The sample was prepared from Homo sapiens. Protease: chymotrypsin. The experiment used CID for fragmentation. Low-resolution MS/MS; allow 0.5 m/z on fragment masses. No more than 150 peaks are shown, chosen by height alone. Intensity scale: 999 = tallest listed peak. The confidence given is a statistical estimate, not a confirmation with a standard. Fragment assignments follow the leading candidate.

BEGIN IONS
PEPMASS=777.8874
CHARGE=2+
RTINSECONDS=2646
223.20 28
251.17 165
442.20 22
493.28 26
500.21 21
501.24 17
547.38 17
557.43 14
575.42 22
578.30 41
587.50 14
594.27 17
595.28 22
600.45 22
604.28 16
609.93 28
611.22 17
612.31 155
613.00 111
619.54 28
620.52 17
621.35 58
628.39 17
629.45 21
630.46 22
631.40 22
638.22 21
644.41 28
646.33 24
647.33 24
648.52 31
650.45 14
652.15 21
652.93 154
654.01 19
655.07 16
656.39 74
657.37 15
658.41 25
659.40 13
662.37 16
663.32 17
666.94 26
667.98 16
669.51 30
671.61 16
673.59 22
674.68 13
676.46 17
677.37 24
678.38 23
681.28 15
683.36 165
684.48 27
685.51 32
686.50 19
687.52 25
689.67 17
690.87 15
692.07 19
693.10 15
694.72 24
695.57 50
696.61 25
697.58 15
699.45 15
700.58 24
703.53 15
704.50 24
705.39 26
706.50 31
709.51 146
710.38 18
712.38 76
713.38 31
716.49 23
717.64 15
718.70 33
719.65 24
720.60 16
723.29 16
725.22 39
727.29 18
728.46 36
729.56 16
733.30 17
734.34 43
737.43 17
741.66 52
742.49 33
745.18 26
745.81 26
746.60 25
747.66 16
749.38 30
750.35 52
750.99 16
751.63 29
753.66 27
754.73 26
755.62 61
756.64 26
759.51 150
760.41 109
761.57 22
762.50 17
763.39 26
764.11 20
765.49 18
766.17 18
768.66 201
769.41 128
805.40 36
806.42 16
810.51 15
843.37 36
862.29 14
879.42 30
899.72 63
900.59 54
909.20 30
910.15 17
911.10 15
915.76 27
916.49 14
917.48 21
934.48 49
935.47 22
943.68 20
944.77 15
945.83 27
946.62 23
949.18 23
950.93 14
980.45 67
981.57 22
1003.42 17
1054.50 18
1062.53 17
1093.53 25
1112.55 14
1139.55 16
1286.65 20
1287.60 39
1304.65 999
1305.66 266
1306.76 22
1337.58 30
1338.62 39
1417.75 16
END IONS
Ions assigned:
* 251.17 = b2
* 493.28 = y4
* 575.42 = b5
* 621.35 = y5
* 652.93 = y11++
* 658.41 = b6-H2O
* 709.51 = y12++
* 750.35 = y6
* 768.66 = prec-H2O++
* 805.40 = b7
* 806.42 = b7 iso1
* 879.42 = y7
* 917.48 = b8-NH3
* 934.48 = b8
* 935.47 = b8 iso1
* 980.45 = y8
* 981.57 = y8 iso1
* 1093.53 = y9
* 1287.60 = y11-NH3
* 1304.65 = y11
* 1305.66 = y11 iso1
Top hit: HLPNLTEEQRNGF (secure, 99%)
PTMs: none; Share of listed intensity explained: 39%; Bond coverage: 8 of 12; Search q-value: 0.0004; Taxon: Staphylococcus aureus; Measured neutral mass: 1553.760 Da